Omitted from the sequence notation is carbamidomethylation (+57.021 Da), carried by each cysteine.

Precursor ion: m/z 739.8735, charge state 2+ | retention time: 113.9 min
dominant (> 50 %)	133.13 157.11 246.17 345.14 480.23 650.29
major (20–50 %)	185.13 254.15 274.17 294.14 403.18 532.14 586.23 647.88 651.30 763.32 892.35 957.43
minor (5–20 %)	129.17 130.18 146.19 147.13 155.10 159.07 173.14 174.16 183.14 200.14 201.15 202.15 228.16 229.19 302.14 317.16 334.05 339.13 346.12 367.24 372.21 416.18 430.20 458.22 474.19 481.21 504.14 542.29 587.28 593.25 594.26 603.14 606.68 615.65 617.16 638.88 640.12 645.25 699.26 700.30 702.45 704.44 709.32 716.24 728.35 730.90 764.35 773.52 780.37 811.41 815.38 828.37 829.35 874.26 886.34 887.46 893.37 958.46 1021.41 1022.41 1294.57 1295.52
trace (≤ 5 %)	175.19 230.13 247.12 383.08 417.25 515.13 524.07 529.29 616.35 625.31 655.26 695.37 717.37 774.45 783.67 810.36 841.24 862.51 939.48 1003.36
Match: AICIEEIGIWM[Oxidation]K
Confidence: confident, 99%
Alternatives: nothing close
PTMs: oxidation on M11
Elemental formula: C66H107N15O19S2
Theoretical neutral mass: 1477.7309 Da
Precursor mass error: +1.0 ppm
Backbone bonds with an ion: 11 of 11
Protein match: Cohesin subunit SA-2 (Stag2, O35638)
Residues: 306-317
Protein's organism: Mus musculus
Order taken from the database: none
Annotation:
| m/z | ion |
|---|---|
| 147.13 | y1 |
| 157.11 | a2 |
| 159.07 | imm. W |
| 185.13 | b2 |
| 294.14 | y2 |
| 317.16 | a3 |
| 345.14 | b3 |
| 430.20 | a4 |
| 458.22 | b4 |
| 480.23 | y3 |
| 481.21 | y3 isotope |
| 587.28 | b5 |
| 593.25 | y4 |
| 594.26 | y4 isotope |
| 638.88 | y10-18^2+ |
| 647.88 | y10^2+ |
| 650.29 | y5 |
| 651.30 | y5 isotope |
| 704.44 | y11^2+ |
| 716.24 | b6 |
| 717.37 | b6 isotope |
| 730.90 | precursor-18^2+ |
| 763.32 | y6 |
| 764.35 | y6 isotope |
| 811.41 | b7-18 |
| 886.34 | b8 |
| 887.46 | b8 isotope |
| 892.35 | y7 |
| 893.37 | y7 isotope |
| 1003.36 | y8-18 |
| 1021.41 | y8 |
| 1022.41 | y8 isotope |
| 1294.57 | y10 |
| 1295.52 | y10 isotope |

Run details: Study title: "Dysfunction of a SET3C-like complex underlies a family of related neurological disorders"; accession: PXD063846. In terms of species, the sample is from Mus musculus. The sample: material: cells; treatment: bait: wild-type EGFP-ANKRD11. Digestion protease: trypsin. The fragmentation method was HCD. The fragment scans are low resolution (about ±0.5 m/z).